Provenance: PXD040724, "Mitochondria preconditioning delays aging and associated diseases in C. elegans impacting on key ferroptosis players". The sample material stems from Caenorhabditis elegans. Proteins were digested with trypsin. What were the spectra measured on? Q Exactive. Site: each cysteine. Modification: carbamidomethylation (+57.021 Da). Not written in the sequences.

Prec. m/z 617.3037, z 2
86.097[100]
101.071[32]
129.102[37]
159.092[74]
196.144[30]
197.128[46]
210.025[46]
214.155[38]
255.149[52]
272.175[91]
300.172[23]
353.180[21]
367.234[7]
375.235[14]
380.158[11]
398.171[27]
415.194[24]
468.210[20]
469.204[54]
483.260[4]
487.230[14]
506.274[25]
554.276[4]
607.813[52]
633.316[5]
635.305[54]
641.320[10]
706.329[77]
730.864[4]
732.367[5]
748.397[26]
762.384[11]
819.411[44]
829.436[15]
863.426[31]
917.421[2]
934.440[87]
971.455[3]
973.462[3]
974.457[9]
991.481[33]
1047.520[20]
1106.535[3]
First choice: WLDIAQSNMR
Conf.: almost certain
Modifications: none | Formula: C53H84N16O16S | Calculated mass: 1232.5972 Da | Mass error: -3.5 ppm | Intensity explained: 45% | Bond coverage: 4 of 9 | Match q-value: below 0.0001 | Protein: Inositol monophosphatase ttx-7 (ttx-7, Q19420) | Protein positions: 181-190 | Taxon: Caenorhabditis elegans | Measured neutral mass: 1232.593 Da
Assigned peaks:
86.097[100] <immonium L/I>
101.071[32] <immonium Q>
129.102[37] <unassigned>
159.092[74] <immonium W>
196.144[30] <unassigned>
197.128[46] <unassigned>
210.025[46] <unassigned>
214.155[38] <unassigned>
255.149[52] <unassigned>
272.175[91] <a_2>
300.172[23] <b_2>
353.180[21] <unassigned>
367.234[7] <unassigned>
375.235[14] <unassigned>
380.158[11] <unassigned>
398.171[27] <unassigned>
415.194[24] <b_3>
468.210[20] <unassigned>
469.204[54] <unassigned>
483.260[4] <unassigned>
487.230[14] <unassigned>
506.274[25] <unassigned>
554.276[4] <unassigned>
607.813[52] <unassigned>
633.316[5] <unassigned>
635.305[54] <unassigned>
641.320[10] <unassigned>
706.329[77] <y_6>
730.864[4] <unassigned>
732.367[5] <unassigned>
748.397[26] <unassigned>
762.384[11] <unassigned>
819.411[44] <y_7>
829.436[15] <unassigned>
863.426[31] <unassigned>
917.421[2] <y_8-NH3>
934.440[87] <y_8>
971.455[3] <unassigned>
973.462[3] <unassigned>
974.457[9] <unassigned>
991.481[33] <unassigned>
1047.520[20] <y_9>
1106.535[3] <unassigned>
Another precursor seems to contribute: QIQDLEMSLR [z=2] - y_3 375.24, y_4 506.27, y_6 748.40, y_7 863.43, y_8 991.48